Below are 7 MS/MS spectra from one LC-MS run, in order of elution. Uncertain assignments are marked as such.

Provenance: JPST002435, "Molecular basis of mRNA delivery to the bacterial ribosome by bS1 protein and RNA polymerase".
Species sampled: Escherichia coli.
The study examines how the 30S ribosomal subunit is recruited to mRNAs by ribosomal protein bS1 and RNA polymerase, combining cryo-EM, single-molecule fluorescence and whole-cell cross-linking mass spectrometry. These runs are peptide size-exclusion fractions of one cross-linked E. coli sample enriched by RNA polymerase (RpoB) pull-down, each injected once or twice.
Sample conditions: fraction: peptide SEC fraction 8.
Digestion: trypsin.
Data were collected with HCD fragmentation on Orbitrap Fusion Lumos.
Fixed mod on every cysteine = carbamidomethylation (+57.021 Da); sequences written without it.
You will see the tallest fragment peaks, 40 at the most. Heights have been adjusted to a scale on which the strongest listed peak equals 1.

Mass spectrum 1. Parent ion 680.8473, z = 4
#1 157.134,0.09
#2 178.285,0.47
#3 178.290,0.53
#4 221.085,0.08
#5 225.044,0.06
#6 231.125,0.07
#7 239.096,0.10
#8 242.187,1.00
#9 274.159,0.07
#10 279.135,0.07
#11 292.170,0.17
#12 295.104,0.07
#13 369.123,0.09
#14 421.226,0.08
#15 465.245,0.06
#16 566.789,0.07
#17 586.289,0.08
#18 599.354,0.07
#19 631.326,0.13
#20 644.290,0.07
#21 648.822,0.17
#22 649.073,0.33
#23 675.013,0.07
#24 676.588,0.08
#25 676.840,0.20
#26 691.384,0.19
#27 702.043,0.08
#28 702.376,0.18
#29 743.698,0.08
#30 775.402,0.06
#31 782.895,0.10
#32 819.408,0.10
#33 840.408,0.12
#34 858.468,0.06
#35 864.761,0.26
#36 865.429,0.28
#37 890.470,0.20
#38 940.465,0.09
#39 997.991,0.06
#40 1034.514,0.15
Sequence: KHNLPHNSLN(deam)FVFHGGSGSTAQEIK
ID confidence: probable, 85%
Lower-ranked matches: none in contention
Elemental formula: C120H182N36O37; Monoisotopic mass: 2719.3467 Da; Observed mass: 2719.360 Da; Residues whose order the peaks leave open: H2-N7, S8-L9, F11-F13, G15-K25
Peak identities: 1034.514 = y11; 586.289 = y12^2+; 782.895 = y15^2+; 840.408 = y16^2+; 940.465 = y18^2+; 864.761 = y24^3+; 648.822 = y24^4+; 421.226 = b7^2+; 775.402 = b13^2+; 242.187 = y2-H2O; 676.588 = precursor-NH3^4+; 649.073 = y24^4+ isotope; 676.840 = precursor-NH3^4+ isotope

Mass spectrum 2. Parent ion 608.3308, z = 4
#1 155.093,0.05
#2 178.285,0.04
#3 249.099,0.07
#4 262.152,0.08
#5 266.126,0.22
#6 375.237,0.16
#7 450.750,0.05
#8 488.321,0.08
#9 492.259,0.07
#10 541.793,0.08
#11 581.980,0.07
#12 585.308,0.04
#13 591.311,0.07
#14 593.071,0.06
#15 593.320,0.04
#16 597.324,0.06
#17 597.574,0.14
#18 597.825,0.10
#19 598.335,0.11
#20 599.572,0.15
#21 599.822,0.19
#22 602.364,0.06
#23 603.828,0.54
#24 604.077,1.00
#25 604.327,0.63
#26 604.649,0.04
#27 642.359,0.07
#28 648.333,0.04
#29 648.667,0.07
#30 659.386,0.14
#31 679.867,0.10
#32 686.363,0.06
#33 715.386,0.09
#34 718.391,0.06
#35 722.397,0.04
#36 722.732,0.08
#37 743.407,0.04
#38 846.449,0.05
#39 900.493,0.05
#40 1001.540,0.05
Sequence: HQPLLEQHVLYATGT(-h2o)TGNLISR
ID confidence: uncertain, 60%
Lower-ranked matches: HQPLLEQHVLYATGTT(-h2o)GNLISR - outside chance, 25%; HQPLLEQHVLYAT(-h2o)GTTGNLISR - outside chance, 5%
Too few site-determining ions to place the modification firmly.
Observed mass: 2429.294 Da
Peak identities (top candidate): 262.152 = y2; 375.237 = y3; 488.321 = y4; 602.364 = y5; 659.386 = y6; 900.493 = y9; 450.750 = y9^2+; 1001.540 = y10; 722.397 = y20^3+; 266.126 = b2; 718.391 = b6; 846.449 = b7; 492.259 = b8^2+; 541.793 = b9^2+; 598.335 = b10^2+; 679.867 = b11^2+; 715.386 = b12^2+; 591.311 = b16^3+; 648.333 = b18^3+; 642.359 = y6-NH3; 743.407 = y7-NH3; 249.099 = b2-NH3; 603.828 = precursor-H2O^4+; 604.077 = precursor-NH3^4+; 604.327 = precursor-NH3^4+ isotope; 648.667 = b18^3+ isotope; 722.732 = y20^3+ isotope

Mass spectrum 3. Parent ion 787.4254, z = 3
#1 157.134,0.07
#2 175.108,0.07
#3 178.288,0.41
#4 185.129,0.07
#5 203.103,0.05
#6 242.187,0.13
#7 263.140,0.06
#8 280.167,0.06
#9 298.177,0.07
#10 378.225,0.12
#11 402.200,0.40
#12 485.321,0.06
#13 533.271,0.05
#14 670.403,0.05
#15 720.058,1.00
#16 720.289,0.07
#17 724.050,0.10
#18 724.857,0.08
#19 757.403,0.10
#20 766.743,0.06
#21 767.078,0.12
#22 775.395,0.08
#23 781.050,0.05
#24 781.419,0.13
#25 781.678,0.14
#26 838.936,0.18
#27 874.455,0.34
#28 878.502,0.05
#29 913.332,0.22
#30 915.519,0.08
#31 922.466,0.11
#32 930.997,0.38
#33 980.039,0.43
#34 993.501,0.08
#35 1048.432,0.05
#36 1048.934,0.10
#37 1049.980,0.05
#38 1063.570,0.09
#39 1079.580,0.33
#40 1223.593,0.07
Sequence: TTPSIIAYTQDGETLVGQPAK(me)R
ID confidence: outside chance, 30%
Lower-ranked matches: TTPSIIAYTQDGETLVGQPAKR(me) - outside chance, 10%
Too few site-determining ions to place the modification firmly.
Observed mass: 2359.254 Da
Peak identities (top candidate): 485.321 = y4; 670.403 = y6; 757.403 = y14^2+; 838.936 = y15^2+; 874.455 = y16^2+; 930.997 = y17^2+; 1079.580 = y20^2+; 720.058 = y20^3+; 203.103 = b2; 175.108 = a2; 781.419 = precursor-H2O^3+; 280.167 = int. PSI-H2O; 298.177 = int. PSI

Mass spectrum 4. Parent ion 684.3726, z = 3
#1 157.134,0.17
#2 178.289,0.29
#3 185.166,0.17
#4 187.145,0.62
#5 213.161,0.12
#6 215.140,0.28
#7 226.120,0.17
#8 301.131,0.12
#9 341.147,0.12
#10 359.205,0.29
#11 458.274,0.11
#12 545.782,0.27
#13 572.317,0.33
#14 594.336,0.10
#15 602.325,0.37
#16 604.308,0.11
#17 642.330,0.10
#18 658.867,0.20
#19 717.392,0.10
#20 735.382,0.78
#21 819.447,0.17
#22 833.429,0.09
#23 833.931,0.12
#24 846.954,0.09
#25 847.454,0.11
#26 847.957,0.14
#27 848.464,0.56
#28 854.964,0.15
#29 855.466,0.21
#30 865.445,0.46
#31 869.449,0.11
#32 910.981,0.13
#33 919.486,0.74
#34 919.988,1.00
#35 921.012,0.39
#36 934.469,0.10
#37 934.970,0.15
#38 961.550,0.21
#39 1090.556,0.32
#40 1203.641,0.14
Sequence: unidentified
Observed mass: 2050.096 Da

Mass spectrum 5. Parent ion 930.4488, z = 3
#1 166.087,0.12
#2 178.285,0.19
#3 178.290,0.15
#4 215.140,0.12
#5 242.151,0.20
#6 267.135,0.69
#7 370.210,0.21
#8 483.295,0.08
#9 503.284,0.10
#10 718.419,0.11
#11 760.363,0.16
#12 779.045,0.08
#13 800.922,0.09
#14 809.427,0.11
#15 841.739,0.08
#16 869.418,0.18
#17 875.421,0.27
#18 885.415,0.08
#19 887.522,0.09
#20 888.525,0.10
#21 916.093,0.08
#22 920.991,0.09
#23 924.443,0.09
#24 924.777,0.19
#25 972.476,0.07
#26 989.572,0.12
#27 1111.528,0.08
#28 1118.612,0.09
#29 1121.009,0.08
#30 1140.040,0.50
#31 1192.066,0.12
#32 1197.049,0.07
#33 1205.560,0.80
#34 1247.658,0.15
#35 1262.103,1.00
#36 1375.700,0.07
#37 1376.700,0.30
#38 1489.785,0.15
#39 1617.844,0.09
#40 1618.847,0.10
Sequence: VASGEAGGITQHIGAYHVETENGMITF
ID confidence: uncertain, 60%
Lower-ranked matches: none in contention
Observed mass: 2788.325 Da
Peak identities: 166.087 = y1; 267.135 = y2; 1111.528 = b22^2+; 1140.040 = b23^2+; 1205.560 = b24^2+; 1262.103 = b25^2+; 1197.049 = b24-NH3^2+; 924.443 = precursor-H2O^3+; 924.777 = precursor-NH3^3+; 215.140 = int. IT; 242.151 = int. IGA

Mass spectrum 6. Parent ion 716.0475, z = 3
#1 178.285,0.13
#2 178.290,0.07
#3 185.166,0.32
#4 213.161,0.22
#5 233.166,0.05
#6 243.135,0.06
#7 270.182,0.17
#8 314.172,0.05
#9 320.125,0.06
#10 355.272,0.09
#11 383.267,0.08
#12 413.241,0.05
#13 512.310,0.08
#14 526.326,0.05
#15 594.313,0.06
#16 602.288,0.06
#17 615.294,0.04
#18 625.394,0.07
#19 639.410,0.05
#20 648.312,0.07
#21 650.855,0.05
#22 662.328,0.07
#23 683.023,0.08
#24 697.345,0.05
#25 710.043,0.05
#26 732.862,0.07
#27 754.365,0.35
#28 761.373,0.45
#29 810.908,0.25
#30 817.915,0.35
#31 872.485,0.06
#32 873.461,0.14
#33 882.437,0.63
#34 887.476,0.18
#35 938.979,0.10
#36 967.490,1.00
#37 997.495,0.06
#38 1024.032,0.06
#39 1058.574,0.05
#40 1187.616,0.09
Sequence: none found
Observed mass: 2145.121 Da

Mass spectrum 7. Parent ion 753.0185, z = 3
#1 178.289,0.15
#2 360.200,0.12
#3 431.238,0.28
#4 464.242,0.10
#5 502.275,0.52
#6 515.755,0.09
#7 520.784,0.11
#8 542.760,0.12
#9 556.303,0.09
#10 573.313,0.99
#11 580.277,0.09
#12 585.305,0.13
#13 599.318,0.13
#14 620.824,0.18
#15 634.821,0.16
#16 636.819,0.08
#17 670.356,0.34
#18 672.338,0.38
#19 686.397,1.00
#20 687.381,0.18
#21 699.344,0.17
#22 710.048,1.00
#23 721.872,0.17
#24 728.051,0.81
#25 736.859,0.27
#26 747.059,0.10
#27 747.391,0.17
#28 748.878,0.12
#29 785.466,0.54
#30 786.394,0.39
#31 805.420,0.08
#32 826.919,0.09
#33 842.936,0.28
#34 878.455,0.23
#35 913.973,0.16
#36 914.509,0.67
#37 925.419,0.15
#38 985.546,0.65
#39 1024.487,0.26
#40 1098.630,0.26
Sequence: no confident match
Observed mass: 2256.034 Da